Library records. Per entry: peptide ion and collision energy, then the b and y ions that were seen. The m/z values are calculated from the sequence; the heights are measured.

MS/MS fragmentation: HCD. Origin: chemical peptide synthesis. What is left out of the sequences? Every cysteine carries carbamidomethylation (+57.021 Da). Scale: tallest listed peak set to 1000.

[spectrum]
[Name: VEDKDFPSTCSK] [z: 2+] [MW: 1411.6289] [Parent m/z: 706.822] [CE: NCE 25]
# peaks
[147.113, 160](y1) [229.118, 170](b2) [234.145, 140](y2) [344.145, 50](b3) [394.175, 140](y3) [535.253, 200](y9++) [582.255, 150](y5) [587.267, 340](b5)
[592.766, 1000](y10++) [657.288, 230](y11++) [679.308, 910](y6) [734.336, 420](b6) [826.376, 460](y7) [941.403, 400](y8) [1019.468, 70](b9) [1069.498, 60](y9)
[1184.525, 210](y10)

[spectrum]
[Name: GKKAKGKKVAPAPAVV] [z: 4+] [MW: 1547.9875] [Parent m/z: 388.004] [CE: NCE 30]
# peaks
[118.086, 520](y1) [186.124, 130](b2) [217.155, 50](y2) [257.179, 30](b5++) [314.219, 50](b3) [365.245, 50](b11+++) [385.256, 200](b4) [388.924, 280](b12+++)
[421.275, 620](b13+++) [444.954, 230](b14+++) [463.319, 20](b9++) [477.977, 20](b15+++) [490.319, 90](y10++) [498.837, 110](b10++) [513.351, 50](b5) [547.364, 230](b11++)
[570.372, 20](b6) [582.882, 1000](b12++) [618.395, 110](y13++) [631.409, 60](b13++) [666.927, 600](b14++) [698.467, 20](b7) [851.535, 50](y9) [925.631, 10](b9)
[979.630, 20](y10) [996.668, 40](b10) [1164.746, 20](y12)

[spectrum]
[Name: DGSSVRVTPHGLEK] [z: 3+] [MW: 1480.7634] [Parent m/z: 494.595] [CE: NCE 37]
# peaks
[147.113, 750](y1) [173.056, 570](b2) [260.088, 160](b3) [276.155, 290](y2) [301.648, 50](b6++) [340.690, 220](y6++) [389.239, 200](y3) [446.261, 1000](y4)
[518.762, 80](b10++) [547.273, 430](b11++) [568.333, 230](y10++) [583.320, 590](y5) [602.289, 260](b6) [611.849, 500](y11++) [655.365, 610](y12++) [668.336, 50](b13++)
[680.373, 620](y6) [683.875, 370](y13++) [701.358, 190](b7) [802.405, 480](b8)

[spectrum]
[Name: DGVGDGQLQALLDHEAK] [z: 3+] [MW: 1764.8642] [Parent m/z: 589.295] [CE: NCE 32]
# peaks
[147.113, 70](y1) [173.056, 310](b2) [218.150, 120](y2) [272.124, 220](b3) [329.146, 40](b4) [347.193, 50](y3) [356.685, 10](y6++) [413.227, 30](y7++)
[448.745, 10](y8++) [484.251, 290](y4) [512.775, 40](y9++) [569.317, 110](y10++) [599.278, 330](y5) [629.253, 30](b7) [633.346, 30](y11++) [661.857, 310](y12++)
[710.347, 30](b14++) [712.362, 430](y6) [719.370, 170](y13++) [747.881, 1000](y14++) [797.415, 70](y15++) [825.446, 420](y7) [825.926, 10](y16++) [896.484, 730](y8)
[1024.542, 420](y9) [1137.626, 300](y10) [1265.685, 10](y11)

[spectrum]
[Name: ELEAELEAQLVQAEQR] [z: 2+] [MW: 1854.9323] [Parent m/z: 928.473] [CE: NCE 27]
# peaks
[175.119, 100](y1) [243.134, 230](b2) [303.178, 280](y2) [372.177, 270](b3) [432.220, 280](y3) [443.214, 270](b4) [503.257, 540](y4) [572.256, 430](b5)
[631.316, 930](y5) [642.849, 10](y11++) [685.340, 290](b6) [730.384, 800](y6) [742.889, 10](y13++) [807.410, 20](y14++) [814.383, 230](b7) [843.468, 640](y7)
[885.420, 200](b8) [971.527, 670](y8) [1013.479, 180](b9) [1042.564, 1000](y9) [1126.563, 200](b10) [1171.607, 910](y10) [1225.631, 80](b11) [1284.691, 560](y11)
[1413.733, 270](y12) [1424.727, 30](b13) [1484.770, 160](y13) [1613.813, 50](y14)

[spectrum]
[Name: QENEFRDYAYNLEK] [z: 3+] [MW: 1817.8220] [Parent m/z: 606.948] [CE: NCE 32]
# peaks
[147.113, 650](y1) [258.108, 100](b2) [276.155, 450](y2) [333.676, 50](y5++) [372.151, 17](b3) [389.239, 283](y3) [402.685, 33](b6++) [503.282, 400](y4)
[577.249, 33](b9++) [586.291, 317](y9++) [658.781, 33](b10++) [659.825, 1000](y10++) [666.346, 633](y5) [724.346, 333](y11++) [737.383, 433](y6) [772.344, 50](b12++)
[781.368, 717](y12++) [836.866, 67](b13++) [845.889, 200](y13++) [900.446, 100](y7) [1015.473, 100](y8) [1153.491, 17](b9)

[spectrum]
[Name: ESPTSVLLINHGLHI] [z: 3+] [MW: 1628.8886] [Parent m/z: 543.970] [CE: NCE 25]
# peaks
[132.102, 400](y1) [217.082, 200](b2) [269.161, 120](y2) [345.688, 80](y6++) [402.230, 120](y7++) [439.266, 80](y4) [458.772, 200](y8++) [515.314, 840](y9++)
[564.848, 360](y10++) [576.325, 80](y5) [608.364, 800](y11++) [658.888, 640](y12++) [690.368, 160](y6) [707.414, 1000](y13++) [749.904, 40](b14++) [750.930, 80](y14++)
[803.452, 160](y7) [916.536, 80](y8) [1029.620, 40](y9)

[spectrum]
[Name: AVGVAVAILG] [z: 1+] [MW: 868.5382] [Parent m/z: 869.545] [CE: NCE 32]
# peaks
[171.113, 110](b2) [189.123, 50](y2) [228.134, 290](b3) [302.207, 30](y3) [327.203, 460](b4) [398.240, 1000](b5) [497.308, 450](b6) [568.345, 610](b7)
[681.429, 250](b8) [794.513, 30](b9)

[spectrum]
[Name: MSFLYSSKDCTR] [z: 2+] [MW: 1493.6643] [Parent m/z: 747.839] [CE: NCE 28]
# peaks
[219.080, 105](b2) [366.148, 474](b3) [436.197, 158](y3) [479.232, 211](b4) [508.727, 211](y8++) [551.224, 158](y4) [565.269, 263](y9++) [638.803, 421](y10++)
[642.296, 53](b5) [679.319, 105](y5) [682.319, 316](y11++) [729.328, 53](b6) [766.351, 263](y6) [853.383, 895](y7) [1016.447, 1000](y8) [1059.482, 53](b9)
[1129.531, 263](y9) [1276.599, 53](y10) [1363.631, 53](y11)

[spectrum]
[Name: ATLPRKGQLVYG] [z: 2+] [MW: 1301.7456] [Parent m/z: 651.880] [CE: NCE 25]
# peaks
[173.092, 180](b2) [239.103, 310](y2) [286.176, 30](b3) [338.171, 70](y3) [426.756, 20](b8++) [451.255, 20](y4) [483.298, 160](b9++) [509.296, 250](y9++)
[532.832, 1000](b10++) [539.330, 30](b5) [565.838, 170](y10++) [614.364, 610](b11++) [616.362, 60](y11++) [667.425, 60](b6) [724.446, 20](b7) [764.430, 10](y7)
[852.505, 80](b8) [920.531, 10](y8) [965.589, 140](b9) [1017.584, 260](y9) [1064.657, 250](b10) [1130.668, 40](y10)

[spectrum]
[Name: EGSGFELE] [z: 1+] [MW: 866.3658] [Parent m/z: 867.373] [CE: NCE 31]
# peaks
[148.060, 1000](y1) [261.145, 943](y2) [274.103, 229](b3) [331.125, 486](b4) [478.193, 771](b5) [607.236, 657](b6) [720.320, 371](b7)

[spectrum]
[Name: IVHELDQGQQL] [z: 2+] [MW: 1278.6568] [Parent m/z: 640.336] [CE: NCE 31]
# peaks
[132.102, 200](y1) [213.160, 70](b2) [260.160, 440](y2) [350.219, 520](b3) [388.219, 30](y3) [418.219, 190](b7++) [446.730, 390](b8++) [479.261, 870](b4)
[510.759, 220](b9++) [574.788, 150](b10++) [592.345, 580](b5) [688.326, 20](y6) [707.372, 1000](b6) [835.431, 810](b7) [892.452, 740](b8) [1020.511, 710](b9)
[1148.569, 80](b10)